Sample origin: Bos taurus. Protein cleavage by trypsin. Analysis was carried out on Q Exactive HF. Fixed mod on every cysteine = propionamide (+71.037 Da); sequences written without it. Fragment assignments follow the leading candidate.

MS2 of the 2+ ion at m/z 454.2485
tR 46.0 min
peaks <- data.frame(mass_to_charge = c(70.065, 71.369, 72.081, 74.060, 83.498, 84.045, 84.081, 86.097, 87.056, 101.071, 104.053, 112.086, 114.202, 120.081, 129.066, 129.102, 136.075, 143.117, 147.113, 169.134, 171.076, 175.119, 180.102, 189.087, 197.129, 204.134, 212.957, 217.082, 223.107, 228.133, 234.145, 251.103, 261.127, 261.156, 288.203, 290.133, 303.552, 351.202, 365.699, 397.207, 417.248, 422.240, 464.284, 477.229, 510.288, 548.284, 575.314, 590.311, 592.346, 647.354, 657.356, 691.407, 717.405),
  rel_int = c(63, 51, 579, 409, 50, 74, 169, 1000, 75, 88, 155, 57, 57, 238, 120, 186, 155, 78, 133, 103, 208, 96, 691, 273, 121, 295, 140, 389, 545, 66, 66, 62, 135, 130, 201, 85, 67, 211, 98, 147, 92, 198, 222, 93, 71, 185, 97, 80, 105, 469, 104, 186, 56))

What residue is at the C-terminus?
Lysine (K).

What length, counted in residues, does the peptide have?
Residues: 8.

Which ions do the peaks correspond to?
y1 (147.113), y2 (204.134), y3 (351.202), y4 (464.284), y5 (592.346), y6 (691.407), b2 (217.082), y1-H2O (129.102), y5-NH3 (575.314), a1 (74.060), a2 (189.087), int(VQ) (228.133), imm V (72.081), imm Q-NH3 (84.045), imm K-NH3 (84.081), imm L/I (86.097), imm Q (101.071), imm F (120.081)

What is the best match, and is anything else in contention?
TDVQLFGK [99%]

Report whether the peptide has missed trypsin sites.
Missed sites: 0.

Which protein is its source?
Retinol dehydrogenase 12 (RDH12, P59837), residues 33 to 40.

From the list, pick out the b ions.
b2.

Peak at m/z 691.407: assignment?
The ion at m/z 691.407 is y6, corresponding to the last 6 residues (VQLFGK), charge 1+.